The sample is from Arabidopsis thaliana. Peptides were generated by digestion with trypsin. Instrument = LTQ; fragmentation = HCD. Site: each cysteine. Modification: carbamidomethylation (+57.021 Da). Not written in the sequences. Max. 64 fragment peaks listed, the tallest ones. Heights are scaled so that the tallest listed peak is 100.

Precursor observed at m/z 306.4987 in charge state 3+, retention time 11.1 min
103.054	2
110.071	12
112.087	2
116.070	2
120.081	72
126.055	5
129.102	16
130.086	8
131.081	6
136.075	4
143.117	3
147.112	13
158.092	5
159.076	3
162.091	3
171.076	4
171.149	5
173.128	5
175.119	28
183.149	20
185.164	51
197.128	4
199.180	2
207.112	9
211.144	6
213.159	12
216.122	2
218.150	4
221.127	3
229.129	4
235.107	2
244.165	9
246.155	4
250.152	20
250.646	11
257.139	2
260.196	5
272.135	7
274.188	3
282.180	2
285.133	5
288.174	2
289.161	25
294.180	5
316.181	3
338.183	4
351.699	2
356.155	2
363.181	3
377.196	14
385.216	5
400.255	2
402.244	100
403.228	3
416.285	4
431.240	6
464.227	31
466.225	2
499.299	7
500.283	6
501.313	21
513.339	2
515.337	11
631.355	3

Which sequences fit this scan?
QSASIHFK (probable)

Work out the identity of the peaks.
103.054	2 [none]
110.071	12 [imm H]
112.087	2 [none]
116.070	2 [none]
120.081	72 [imm F]
126.055	5 [none]
129.102	16 [y1-18]
130.086	8 [y1-17]
131.081	6 [none]
136.075	4 [none]
143.117	3 [none]
147.112	13 [y1]
158.092	5 [none]
159.076	3 [none]
162.091	3 [none]
171.076	4 [none]
171.149	5 [none]
173.128	5 [none]
175.119	28 [none]
183.149	20 [none]
185.164	51 [none]
197.128	4 [none]
199.180	2 [none]
207.112	9 [none]
211.144	6 [none]
213.159	12 [none]
216.122	2 [y3^2]
218.150	4 [none]
221.127	3 [none]
229.129	4 [none]
235.107	2 [none]
244.165	9 [none]
246.155	4 [none]
250.152	20 [none]
250.646	11 [none]
257.139	2 [none]
260.196	5 [none]
272.135	7 [none]
274.188	3 [none]
282.180	2 [none]
285.133	5 [none]
288.174	2 [none]
289.161	25 [none]
294.180	5 [y2]
316.181	3 [y5^2]
338.183	4 [none]
351.699	2 [y6^2]
356.155	2 [b4-18]
363.181	3 [none]
377.196	14 [none]
385.216	5 [none]
400.255	2 [none]
402.244	100 [none]
403.228	3 [none]
416.285	4 [none]
431.240	6 [y3]
464.227	31 [none]
466.225	2 [none]
499.299	7 [none]
500.283	6 [none]
501.313	21 [none]
513.339	2 [none]
515.337	11 [none]
631.355	3 [y5]

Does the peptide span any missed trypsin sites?
No site was missed.